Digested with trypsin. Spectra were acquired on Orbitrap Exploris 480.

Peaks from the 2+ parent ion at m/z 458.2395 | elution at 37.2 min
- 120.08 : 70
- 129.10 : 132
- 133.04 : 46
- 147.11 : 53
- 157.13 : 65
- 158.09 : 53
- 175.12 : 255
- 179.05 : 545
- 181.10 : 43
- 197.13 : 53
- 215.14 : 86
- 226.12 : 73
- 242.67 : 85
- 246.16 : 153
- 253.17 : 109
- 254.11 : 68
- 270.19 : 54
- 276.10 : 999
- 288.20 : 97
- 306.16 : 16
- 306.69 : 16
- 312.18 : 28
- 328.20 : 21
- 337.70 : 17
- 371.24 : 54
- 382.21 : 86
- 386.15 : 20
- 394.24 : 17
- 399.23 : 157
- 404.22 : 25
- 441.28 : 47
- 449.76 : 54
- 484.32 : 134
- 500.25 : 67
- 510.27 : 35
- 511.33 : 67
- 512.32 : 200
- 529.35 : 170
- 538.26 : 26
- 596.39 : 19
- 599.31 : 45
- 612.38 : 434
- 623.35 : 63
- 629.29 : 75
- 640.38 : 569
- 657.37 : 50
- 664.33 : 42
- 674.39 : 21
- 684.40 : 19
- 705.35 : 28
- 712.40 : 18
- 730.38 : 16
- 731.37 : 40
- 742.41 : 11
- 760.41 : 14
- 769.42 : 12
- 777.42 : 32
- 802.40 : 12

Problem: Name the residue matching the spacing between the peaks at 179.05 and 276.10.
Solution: The gap is 97.05, which matches proline (P), residue mass 97.05.

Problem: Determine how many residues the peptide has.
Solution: 7 residues long.

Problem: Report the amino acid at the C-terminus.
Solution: It is cysteine (C).

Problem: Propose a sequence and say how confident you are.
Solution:
1. LREIQPC[Carbamidomethyl] 0.99

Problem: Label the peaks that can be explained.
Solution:
* 276.10 = y2
* 640.38 = b5
* 179.05 = y1
* 612.38 = a5
* 512.32 = b4
* 399.23 = b3
* 484.32 = a4
* 253.17 = b2-NH3
* 382.21 = b3-NH3
* 226.12 = int QP
* 623.35 = b5-NH3
* 270.19 = b2
* 371.24 = a3
* 133.04 = imm C(cam)
* 312.18 = b5-NH3²⁺
* 386.15 = y3-H2O

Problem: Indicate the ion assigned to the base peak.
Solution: The peak at m/z 276.10 belongs to y2, i.e. the last 2 residues (PC), charge 1+.

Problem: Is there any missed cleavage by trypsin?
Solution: 1, C-terminal to R2.

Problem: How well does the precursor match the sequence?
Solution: Referenced to the computed m/z of 458.2395, the error is +0.1 ppm.

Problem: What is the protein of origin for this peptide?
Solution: E3 ubiquitin-protein ligase BRE1B (RNF40, O75150, Homo sapiens), residues 884 to 890 (not unique: other genes encoding it, 2).